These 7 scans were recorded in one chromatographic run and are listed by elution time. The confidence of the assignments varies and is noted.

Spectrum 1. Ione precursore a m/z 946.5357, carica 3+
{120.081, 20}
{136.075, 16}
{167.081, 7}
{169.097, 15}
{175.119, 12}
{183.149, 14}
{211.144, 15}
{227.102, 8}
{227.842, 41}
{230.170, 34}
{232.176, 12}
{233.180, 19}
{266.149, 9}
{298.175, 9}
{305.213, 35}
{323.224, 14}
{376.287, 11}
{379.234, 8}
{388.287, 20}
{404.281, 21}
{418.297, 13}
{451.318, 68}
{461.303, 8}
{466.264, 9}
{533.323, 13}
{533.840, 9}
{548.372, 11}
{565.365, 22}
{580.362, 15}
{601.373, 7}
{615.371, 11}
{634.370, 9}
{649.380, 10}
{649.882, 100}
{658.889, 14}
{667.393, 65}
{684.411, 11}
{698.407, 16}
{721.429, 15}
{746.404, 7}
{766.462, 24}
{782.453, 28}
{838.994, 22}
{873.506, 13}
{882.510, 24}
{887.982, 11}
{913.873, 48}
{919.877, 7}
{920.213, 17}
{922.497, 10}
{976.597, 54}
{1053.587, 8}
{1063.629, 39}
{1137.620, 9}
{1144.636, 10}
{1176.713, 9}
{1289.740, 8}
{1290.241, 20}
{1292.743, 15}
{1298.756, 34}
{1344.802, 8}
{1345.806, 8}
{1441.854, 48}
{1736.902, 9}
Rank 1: [TMTpro]-VETK[TMTpro]YS[Phospho]PPAISPLVSEK[TMTpro] 99%
Theoretical neutral mass: 2836.5809 Da
Cleavages seen: 14 of 16
Labelled peaks: 136.08 -> immonium Y, 169.10 -> int PA, 183.15 -> int PL-CO, 211.14 -> int PL, 266.15 -> int PPA, 298.18 -> int ISP, 305.21 -> cleaved tag, 376.29 -> a1+, 379.23 -> int PPAI, 404.28 -> b1+, 451.32 -> y1+, 466.26 -> int PPAIS, 533.32 -> b2+, 533.84 -> b4++, 580.36 -> y2+, 615.37 -> b5++, 634.37 -> b3+, 649.38 -> y3-H2O+, 649.88 -> b6-H3PO4++, 667.39 -> y3+, 698.41 -> b7-H3PO4++, 721.43 -> y11++, 766.46 -> y4+, 782.45 -> b9-H3PO4++, 838.99 -> b10-H3PO4++, 882.51 -> b11-H3PO4++, 887.98 -> b10++, 913.87 -> precursor-H3PO4+++, 922.50 -> b11-H2O++, 976.60 -> y6+, 1063.63 -> y7+, 1176.71 -> y8+, 1298.76 -> b6-H3PO4+, 1344.80 -> y10+, 1345.81 -> y10+ isotope, 1441.85 -> y11+

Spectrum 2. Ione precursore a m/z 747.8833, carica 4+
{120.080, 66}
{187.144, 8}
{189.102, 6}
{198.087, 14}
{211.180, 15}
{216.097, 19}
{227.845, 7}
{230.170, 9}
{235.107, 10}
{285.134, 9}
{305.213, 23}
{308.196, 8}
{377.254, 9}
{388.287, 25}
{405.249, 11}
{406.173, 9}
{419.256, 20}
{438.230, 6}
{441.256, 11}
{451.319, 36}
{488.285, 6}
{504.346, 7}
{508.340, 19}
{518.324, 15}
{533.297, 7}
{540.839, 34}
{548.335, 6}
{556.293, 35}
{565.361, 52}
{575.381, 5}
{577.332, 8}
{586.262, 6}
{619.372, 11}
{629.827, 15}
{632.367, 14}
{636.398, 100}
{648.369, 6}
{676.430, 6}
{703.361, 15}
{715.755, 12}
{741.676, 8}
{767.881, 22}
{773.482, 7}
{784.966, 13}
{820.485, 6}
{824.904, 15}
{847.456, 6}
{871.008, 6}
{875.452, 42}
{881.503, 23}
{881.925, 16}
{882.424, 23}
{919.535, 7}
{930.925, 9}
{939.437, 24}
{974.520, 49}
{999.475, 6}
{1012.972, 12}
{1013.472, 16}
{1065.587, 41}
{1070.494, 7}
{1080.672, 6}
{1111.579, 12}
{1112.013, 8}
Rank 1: [TMTpro]-NVNNEVHFFENNN[Deamidated]FNTIANK[TMTpro] 65%; alternatively [TMTpro]-NVNNEVHFFENN[Deamidated]NFNTIANK[TMTpro] 25%
Labelled peaks for the first candidate: 120.08 -> immonium F, 198.09 -> int NT-H2O, 216.10 -> int NT, 285.13 -> int HF, 305.21 -> cleaved tag, 419.26 -> b1+, 451.32 -> y1+, 518.32 -> b2+, 548.34 -> y2-NH3+, 556.29 -> b7++, 565.36 -> y2+, 619.37 -> y3-NH3+, 629.83 -> b8++, 632.37 -> b3+, 636.40 -> y3+, 703.36 -> b9++, 767.88 -> b10++, 824.90 -> b11++, 847.46 -> a5+, 875.45 -> b5+, 881.93 -> b12++, 882.42 -> b12++ isotope, 930.93 -> b13-NH3++, 939.44 -> b13++, 974.52 -> b6+, 999.48 -> y14-NH3++, 1012.97 -> b14++, 1013.47 -> b14++ isotope, 1111.58 -> b7+, 1112.01 -> b16-NH3++

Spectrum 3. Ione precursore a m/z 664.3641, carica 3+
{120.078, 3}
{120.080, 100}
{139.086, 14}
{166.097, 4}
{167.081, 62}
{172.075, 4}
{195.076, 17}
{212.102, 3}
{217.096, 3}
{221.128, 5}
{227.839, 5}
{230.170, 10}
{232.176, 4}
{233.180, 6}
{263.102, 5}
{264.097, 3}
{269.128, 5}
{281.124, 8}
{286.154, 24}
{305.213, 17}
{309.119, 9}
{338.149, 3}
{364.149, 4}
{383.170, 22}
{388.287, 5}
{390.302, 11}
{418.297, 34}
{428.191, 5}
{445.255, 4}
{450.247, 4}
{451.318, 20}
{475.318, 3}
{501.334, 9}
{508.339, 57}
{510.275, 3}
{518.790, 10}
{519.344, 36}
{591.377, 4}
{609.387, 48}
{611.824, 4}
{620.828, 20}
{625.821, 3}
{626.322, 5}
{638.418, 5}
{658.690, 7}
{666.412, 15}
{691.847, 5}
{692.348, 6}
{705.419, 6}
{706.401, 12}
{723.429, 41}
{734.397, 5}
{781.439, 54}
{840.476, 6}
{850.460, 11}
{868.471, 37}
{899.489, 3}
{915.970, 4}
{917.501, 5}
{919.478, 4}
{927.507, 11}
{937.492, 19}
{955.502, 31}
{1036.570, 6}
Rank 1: [TMTpro]-LTFDSSFS[Dehydrated]PNTGK[TMTpro] 85%
Theoretical neutral mass: 1990.0657 Da
Cleavages seen: 11 of 12
Labelled peaks: 120.08 -> immonium F, 139.09 -> int S[Dehydrated]P-CO, 167.08 -> int S[Dehydrated]P, 212.10 -> int PN, 217.10 -> int FS[Dehydrated], 263.10 -> int FD, 281.12 -> int S[Dehydrated]PN, 305.21 -> cleaved tag, 364.15 -> int TFD, 390.30 -> a1+, 418.30 -> b1+, 428.19 -> int FS[Dehydrated]PN, 445.26 -> y6++, 451.32 -> y1+, 501.33 -> b2-H2O+, 508.34 -> y2+, 510.28 -> y7-NH3++, 518.79 -> y7++, 519.34 -> b2+, 591.38 -> y3-H2O+, 609.39 -> y3+, 638.42 -> a3+, 658.69 -> precursor-NH3+++, 666.41 -> b3+, 705.42 -> y4-H2O+, 706.40 -> y4-NH3+, 723.43 -> y4+, 781.44 -> b4+, 840.48 -> a5+, 850.46 -> b5-H2O+, 868.47 -> b5+, 927.51 -> a6+, 937.49 -> b6-H2O+, 955.50 -> b6+, 1036.57 -> y7+

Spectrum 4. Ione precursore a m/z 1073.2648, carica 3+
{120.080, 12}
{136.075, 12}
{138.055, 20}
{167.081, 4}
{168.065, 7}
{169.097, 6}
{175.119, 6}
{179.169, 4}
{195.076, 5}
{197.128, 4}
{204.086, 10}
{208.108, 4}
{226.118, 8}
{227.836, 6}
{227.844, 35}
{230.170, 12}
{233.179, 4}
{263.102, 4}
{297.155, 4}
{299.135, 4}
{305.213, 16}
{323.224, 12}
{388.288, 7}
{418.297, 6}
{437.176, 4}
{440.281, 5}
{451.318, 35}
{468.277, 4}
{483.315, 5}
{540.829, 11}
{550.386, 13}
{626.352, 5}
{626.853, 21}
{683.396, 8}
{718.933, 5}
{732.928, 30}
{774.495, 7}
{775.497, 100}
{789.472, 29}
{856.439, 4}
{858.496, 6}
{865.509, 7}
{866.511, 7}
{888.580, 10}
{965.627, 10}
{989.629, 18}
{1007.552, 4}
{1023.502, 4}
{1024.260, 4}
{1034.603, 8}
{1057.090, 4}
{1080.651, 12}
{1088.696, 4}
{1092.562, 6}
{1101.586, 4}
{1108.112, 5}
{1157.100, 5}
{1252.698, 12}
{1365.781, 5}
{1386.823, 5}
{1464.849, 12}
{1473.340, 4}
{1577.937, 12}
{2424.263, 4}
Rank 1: [TMTpro]-IK[TMTpro]DN[Deamidated]GDLVLS[Phospho]SPSNVTLPQVK[TMTpro] 90%
Theoretical neutral mass: 3216.7828 Da
Cleavages seen: 14 of 20
Labelled peaks: 226.12 -> int PQ, 299.14 -> int PSN, 305.21 -> cleaved tag, 418.30 -> b1+, 451.32 -> y1+, 483.32 -> b3++, 540.83 -> b4++, 550.39 -> y2+, 626.85 -> b6++, 683.40 -> b7++, 732.93 -> b8++, 775.50 -> y4+, 789.47 -> b9++, 888.58 -> y5+, 965.63 -> b3+, 989.63 -> y6+, 1080.65 -> b4+, 1088.70 -> y7+, 1157.10 -> b16-NH3++, 1252.70 -> b6+, 1365.78 -> b7+, 1386.82 -> y10+, 1464.85 -> b8+, 1577.94 -> b9+

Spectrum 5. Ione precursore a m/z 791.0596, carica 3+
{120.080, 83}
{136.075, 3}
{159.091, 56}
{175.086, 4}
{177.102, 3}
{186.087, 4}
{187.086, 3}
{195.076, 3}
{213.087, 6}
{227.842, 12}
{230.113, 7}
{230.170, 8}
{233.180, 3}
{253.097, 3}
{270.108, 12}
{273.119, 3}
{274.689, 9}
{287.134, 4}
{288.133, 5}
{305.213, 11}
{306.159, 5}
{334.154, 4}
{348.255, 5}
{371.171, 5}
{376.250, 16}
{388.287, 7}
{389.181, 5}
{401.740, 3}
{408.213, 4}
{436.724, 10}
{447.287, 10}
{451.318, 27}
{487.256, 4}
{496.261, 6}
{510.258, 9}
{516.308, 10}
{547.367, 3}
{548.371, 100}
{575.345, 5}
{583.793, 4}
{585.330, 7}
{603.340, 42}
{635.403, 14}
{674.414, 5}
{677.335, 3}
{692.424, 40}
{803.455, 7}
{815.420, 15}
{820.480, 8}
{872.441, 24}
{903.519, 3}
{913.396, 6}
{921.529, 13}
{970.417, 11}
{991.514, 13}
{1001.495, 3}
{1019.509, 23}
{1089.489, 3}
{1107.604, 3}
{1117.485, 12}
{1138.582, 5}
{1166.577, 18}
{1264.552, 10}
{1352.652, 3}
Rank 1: [TMTpro]-AASS[Phospho]PDGFFWTQGSPK[TMTpro] 60%; alternatively [TMTpro]-AAS[Phospho]SPDGFFWTQGSPK[TMTpro] 40%
Labelled peaks for the first candidate: 120.08 -> immonium F, 159.09 -> immonium W, 186.09 -> int QG, 213.09 -> int PD, 230.11 -> int TQ, 270.11 -> int PDG, 273.12 -> int QGS, 274.69 -> y2++, 287.13 -> int TQG, 288.13 -> int WT, 305.21 -> cleaved tag, 306.16 -> int FW-CO, 334.15 -> int FW, 348.26 -> a1+, 376.25 -> b1+, 401.74 -> y5-H2O++, 447.29 -> b2+, 451.32 -> y1+, 516.31 -> b3-H2O+, 548.37 -> y2+, 603.34 -> b4-H3PO4+, 635.40 -> y3+, 674.41 -> y4-H2O+, 692.42 -> y4+, 803.46 -> y5-NH3+, 815.42 -> b6-H3PO4+, 820.48 -> y5+, 872.44 -> b7-H3PO4+, 903.52 -> y6-H2O+, 913.40 -> b6+, 921.53 -> y6+, 970.42 -> b7+, 1019.51 -> b8-H3PO4+, 1089.49 -> a8+, 1107.60 -> y7+, 1117.49 -> b8+, 1166.58 -> b9-H3PO4+, 1264.55 -> b9+, 1352.65 -> b10-H3PO4+

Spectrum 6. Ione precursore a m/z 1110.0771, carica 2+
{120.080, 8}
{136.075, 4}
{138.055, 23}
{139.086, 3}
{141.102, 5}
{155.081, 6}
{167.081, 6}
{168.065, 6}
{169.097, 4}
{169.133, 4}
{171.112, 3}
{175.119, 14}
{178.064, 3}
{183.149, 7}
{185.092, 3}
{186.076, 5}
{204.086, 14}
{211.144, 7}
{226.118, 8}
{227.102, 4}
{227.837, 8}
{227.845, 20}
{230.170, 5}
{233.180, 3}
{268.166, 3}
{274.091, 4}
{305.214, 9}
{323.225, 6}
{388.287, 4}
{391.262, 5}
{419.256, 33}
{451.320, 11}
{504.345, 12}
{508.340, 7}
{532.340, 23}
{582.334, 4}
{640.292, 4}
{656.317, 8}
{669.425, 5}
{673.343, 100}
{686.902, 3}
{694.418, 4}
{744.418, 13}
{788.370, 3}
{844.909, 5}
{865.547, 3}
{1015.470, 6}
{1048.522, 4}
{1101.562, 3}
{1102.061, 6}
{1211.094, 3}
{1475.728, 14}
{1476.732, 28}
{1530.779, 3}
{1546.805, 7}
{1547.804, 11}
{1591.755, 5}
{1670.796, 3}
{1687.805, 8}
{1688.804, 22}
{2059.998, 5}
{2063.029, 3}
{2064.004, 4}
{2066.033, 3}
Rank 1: [TMTpro]-NIPN[Deamidated]GLQEFLDPLC[Carbamidomethyl]QR 85%
Theoretical neutral mass: 2218.1377 Da
Cleavages seen: 7 of 15
Labelled peaks: 120.08 -> immonium F, 171.11 -> int GL, 175.12 -> y1+, 183.15 -> int IP-CO, 211.14 -> int IP, 305.21 -> cleaved tag, 391.26 -> a1+, 419.26 -> b1+, 504.35 -> a2+, 532.34 -> b2+, 640.29 -> int PN[Deamidated]GLQE, 656.32 -> y5-NH3+, 673.34 -> y5+, 744.42 -> b4+, 788.37 -> y6+, 1048.52 -> y8+, 1101.56 -> precursor-NH3++, 1102.06 -> precursor-NH3++ isotope, 1475.73 -> y12+, 1546.81 -> b11+, 1547.80 -> b11+ isotope, 1687.81 -> y14+

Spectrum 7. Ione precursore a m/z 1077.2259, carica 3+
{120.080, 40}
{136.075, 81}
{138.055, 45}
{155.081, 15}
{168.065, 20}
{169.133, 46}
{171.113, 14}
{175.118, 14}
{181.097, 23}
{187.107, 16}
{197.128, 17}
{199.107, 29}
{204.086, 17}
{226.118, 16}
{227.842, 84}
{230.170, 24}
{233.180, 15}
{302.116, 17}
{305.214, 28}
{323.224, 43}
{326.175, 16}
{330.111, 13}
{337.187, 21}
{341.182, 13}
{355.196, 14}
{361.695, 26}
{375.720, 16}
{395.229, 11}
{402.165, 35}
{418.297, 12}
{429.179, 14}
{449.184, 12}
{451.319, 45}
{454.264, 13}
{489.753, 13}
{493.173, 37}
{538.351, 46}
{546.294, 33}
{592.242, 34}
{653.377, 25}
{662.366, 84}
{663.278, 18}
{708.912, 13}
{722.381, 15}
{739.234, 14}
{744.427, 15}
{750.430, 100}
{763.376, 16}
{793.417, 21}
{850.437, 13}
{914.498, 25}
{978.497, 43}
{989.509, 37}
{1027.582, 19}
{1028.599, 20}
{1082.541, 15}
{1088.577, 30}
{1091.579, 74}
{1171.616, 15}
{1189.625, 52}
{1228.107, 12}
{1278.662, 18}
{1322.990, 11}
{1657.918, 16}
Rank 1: [TMTpro]-LEDPTEVTPGLSFFNPVC[Carbamidomethyl]ATPN[Deamidated]SK[TMTpro] 90%
Theoretical neutral mass: 3228.6510 Da
Cleavages seen: 11 of 23
Labelled peaks: 120.08 -> immonium F, 305.21 -> cleaved tag, 355.20 -> int VTPG, 375.72 -> y4++, 418.30 -> b1+, 451.32 -> y1+, 538.35 -> y2+, 653.38 -> y3+, 662.37 -> b3+, 750.43 -> y4+, 989.51 -> b6+, 1082.54 -> y7+, 1088.58 -> b7+, 1171.62 -> b8-H2O+, 1189.63 -> b8+, 1278.66 -> y9+

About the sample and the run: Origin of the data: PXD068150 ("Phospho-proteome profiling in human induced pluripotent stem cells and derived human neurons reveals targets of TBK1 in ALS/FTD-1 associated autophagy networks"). The sample originates from Homo sapiens. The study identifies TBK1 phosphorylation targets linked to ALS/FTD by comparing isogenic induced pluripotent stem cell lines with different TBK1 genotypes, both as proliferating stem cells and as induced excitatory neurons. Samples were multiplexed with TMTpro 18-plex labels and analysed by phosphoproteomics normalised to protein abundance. For digestion, trypsin was used. The fragments were produced by HCD.